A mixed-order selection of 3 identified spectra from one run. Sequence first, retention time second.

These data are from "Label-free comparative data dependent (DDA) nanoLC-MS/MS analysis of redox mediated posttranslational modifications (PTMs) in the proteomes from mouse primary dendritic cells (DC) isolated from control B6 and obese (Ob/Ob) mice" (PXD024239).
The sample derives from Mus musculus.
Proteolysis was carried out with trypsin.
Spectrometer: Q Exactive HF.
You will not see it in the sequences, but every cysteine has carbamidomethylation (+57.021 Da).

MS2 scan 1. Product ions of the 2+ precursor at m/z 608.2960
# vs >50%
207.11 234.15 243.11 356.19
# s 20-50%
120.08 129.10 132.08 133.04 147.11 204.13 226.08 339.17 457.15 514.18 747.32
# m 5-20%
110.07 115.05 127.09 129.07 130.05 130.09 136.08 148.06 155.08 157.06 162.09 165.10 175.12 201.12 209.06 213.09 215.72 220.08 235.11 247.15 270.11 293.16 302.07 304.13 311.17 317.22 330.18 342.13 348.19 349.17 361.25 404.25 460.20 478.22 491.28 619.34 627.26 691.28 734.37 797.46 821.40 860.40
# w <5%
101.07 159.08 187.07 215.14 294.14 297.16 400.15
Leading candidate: NQLLGPDEN(+0.98)SK, probability 99%
Assignments: 243.11: b2, 234.15: y2, 356.19: b3, 226.08: b2-NH3, 747.32: y7, 147.11: y1, 129.10: y1-H2O, 457.15: int PDEN(+0.98), 339.17: b3-NH3, 349.17: y3, 478.22: y4, 130.09: y1-NH3, 270.11: int GPD, 860.40: y8, 342.13: int PDE, 460.20: y4-H2O, 101.07: imm. Q
RT: 22.5 min

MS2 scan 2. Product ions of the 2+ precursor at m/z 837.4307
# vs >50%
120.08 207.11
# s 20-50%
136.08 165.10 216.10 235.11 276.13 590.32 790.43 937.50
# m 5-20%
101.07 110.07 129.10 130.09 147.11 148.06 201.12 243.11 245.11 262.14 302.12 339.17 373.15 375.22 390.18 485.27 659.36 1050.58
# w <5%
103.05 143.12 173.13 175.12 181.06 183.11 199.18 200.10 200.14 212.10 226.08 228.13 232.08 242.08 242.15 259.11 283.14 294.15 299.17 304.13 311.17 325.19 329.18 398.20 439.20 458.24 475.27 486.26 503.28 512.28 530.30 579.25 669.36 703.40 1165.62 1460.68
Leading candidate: AYFQNLFSLSQLDK, probability 99%
Assignments: 120.08: imm. F, 207.11: a2, 136.08: imm. Y, 276.13: int FQ, 235.11: b2, 590.32: y5, 937.50: y8, 216.10: int SQ, 790.43: y7, 147.11: y1, 262.14: y2, 129.10: y1-H2O, 201.12: int SL, 375.22: y3, 101.07: imm. Q, 130.09: y1-NH3, 390.18: int FQN, 485.27: y4-H2O, 1050.58: y9, 243.11: int QN, 245.11: y2-NH3, 228.13: int NL, 329.18: int LSQ, 703.40: y6, 486.26: y4-NH3, 200.14: int NL-CO, 242.15: int QL, 183.11: int SL-H2O, 311.17: int LSQ-H2O, 503.28: y4, 173.13: int SL-CO
RT: 71.0 min

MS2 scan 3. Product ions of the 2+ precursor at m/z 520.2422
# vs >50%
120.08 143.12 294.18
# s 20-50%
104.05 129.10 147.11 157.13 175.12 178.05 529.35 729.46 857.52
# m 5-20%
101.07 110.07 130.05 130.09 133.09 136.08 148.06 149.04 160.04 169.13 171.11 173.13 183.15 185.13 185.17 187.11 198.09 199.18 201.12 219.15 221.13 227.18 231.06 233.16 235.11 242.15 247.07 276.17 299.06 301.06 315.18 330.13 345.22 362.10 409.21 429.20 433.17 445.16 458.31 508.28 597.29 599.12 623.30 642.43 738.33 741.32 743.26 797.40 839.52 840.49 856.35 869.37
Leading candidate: GLMDDVDFK, probability 99%
Assignments: 143.12: a2, 120.08: imm. F, 294.18: y2, 129.10: y1-H2O, 147.11: y1, 104.05: imm. M, 738.33: y6, 362.10: int MDD, 171.11: b2, 409.21: y3, 130.09: y1-NH3, 330.13: int DDV, 623.30: y5, 869.37: y7, 445.16: int DDVD, 508.28: y4, 276.17: y2-H2O
RT: 48.2 min